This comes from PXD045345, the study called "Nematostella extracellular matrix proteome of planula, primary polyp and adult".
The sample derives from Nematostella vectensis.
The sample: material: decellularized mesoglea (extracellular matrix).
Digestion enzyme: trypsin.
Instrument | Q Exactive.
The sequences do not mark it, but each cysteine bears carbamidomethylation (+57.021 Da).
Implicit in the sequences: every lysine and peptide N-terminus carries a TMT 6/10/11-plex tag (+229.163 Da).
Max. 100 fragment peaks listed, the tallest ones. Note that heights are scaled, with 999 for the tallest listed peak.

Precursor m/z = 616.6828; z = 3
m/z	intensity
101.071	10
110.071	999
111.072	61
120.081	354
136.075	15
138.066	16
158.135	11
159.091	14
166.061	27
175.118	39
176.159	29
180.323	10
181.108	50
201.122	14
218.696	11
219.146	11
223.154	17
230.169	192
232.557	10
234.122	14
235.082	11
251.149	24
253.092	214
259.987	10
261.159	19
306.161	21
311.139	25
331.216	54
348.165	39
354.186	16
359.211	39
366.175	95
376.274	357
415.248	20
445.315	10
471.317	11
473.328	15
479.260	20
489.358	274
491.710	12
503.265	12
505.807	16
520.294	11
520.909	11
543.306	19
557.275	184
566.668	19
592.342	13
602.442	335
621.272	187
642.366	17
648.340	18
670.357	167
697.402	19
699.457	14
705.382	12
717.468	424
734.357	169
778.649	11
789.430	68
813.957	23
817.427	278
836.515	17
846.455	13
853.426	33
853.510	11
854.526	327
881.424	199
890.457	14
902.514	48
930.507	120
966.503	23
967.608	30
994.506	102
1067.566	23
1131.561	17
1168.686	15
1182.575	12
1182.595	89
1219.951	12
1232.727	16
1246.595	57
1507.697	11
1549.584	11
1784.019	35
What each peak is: y1 +K (376.274), y2 +L (489.358), y3 +L (602.442), y4 +D (717.468), y5 +H (854.526), y6 +I (967.608), b1 +E (359.211), b3 +M[+15.9949]D (621.272), b4 +L (734.357), b5 +F (881.424), b6 +I (994.506), b7 +H (1131.561), b8 +D (1246.595), y4-H2O (699.457), y5-H2O (836.515), b3-CH4SO (557.275), b4-CH4SO (670.357), b5-CH4SO (817.427), b6-CH4SO (930.507), b7-CH4SO (1067.566), b8-CH4SO (1182.595), a1 (331.216), a5 (853.426), IH-CO internal (223.154), IH internal (251.149), HD internal (253.092), LF internal (261.159), IHD internal (366.175), IHDL internal (479.260), imm(H) (110.071), imm(F) (120.081), cleaved tag (230.169)
Leading candidate: EM[+15.9949]DLFIHDLLK (99%)
Precursor error: -0.2 ppm
Protein match: EF-hand domain-containing protein (NEMVEDRAFT_v1g240187, A7RRJ7)
Taxon: Nematostella vectensis
Precursor neutral mass: 1847.027 Da